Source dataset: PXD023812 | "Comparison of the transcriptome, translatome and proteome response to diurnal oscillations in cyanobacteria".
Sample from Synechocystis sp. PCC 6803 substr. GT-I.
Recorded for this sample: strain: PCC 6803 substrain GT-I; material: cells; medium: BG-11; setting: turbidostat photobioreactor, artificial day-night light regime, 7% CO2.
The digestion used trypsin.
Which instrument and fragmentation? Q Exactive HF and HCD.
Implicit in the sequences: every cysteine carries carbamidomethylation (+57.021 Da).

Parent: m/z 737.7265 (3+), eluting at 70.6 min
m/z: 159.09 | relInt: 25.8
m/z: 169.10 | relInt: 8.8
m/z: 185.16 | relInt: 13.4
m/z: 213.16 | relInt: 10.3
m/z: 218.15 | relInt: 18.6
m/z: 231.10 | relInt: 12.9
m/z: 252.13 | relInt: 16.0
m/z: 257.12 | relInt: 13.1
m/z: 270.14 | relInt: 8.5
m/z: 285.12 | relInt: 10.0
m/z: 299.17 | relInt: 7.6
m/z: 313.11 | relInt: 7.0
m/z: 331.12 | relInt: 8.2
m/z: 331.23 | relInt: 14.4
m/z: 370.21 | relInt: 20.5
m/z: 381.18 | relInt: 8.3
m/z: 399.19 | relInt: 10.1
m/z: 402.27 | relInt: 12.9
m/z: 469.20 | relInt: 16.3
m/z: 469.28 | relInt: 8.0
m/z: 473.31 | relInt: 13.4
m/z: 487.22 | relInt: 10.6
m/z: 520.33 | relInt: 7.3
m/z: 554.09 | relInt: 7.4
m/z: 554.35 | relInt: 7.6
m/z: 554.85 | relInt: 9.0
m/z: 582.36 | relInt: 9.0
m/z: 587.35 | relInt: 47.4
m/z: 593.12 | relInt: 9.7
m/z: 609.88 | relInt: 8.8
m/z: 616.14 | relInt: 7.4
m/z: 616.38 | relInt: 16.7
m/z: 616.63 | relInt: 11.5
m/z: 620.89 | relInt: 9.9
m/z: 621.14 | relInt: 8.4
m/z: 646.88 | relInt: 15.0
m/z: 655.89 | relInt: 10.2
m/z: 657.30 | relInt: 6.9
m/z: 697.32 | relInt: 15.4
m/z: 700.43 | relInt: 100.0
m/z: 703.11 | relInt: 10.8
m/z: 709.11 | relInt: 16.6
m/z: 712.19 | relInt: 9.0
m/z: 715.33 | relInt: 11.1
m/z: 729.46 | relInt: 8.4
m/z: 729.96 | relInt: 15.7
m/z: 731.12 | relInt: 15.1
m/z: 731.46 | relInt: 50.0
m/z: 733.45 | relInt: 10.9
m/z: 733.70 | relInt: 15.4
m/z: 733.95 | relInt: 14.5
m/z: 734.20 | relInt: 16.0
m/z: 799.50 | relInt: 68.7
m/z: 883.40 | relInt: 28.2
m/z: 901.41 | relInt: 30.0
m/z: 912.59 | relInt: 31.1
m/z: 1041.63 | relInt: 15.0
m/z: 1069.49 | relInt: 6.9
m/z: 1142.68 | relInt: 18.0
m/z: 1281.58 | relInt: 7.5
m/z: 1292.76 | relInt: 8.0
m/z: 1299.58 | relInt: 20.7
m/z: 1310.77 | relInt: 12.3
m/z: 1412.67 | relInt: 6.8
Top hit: GDGTGVDIWPATELVINAAIAK
Assignment confidence: confident
Modifications: none; Formula: C99H159N25O32; Error: -0.3 ppm; Matched intensity: 68%; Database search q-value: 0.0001; Source protein: Isocitrate dehydrogenase [NADP] (icd, P80046); Position in protein: 34-55; Observed mass: 2210.158 Da
Peak annotations: W immonium at 159.09, internal PA at 169.10, internal LV-CO at 185.16, internal LV at 213.16, y2 at 218.15, internal TE at 231.10, internal PAT-H2O at 252.13, internal NAA at 257.12, internal PAT at 270.14, internal INA at 299.17, b4-H2O at 313.11, b4 at 331.12, y3 at 331.23, internal INAA at 370.21, internal PATE at 399.19, y4 at 402.27, b6-H2O at 469.20, y5 at 473.31, b6 at 487.22, y6 at 587.35, y13-H2O++ at 646.88, y13++ at 655.89, b8-H2O at 697.32, y7 at 700.43, b8 at 715.33, y8 at 799.50, b9-H2O at 883.40, b9 at 901.41, y9 at 912.59, y10 at 1041.63, b11 at 1069.49, y11 at 1142.68, b13-H2O at 1281.58, y13-H2O at 1292.76, b13 at 1299.58, y13 at 1310.77, b14 at 1412.67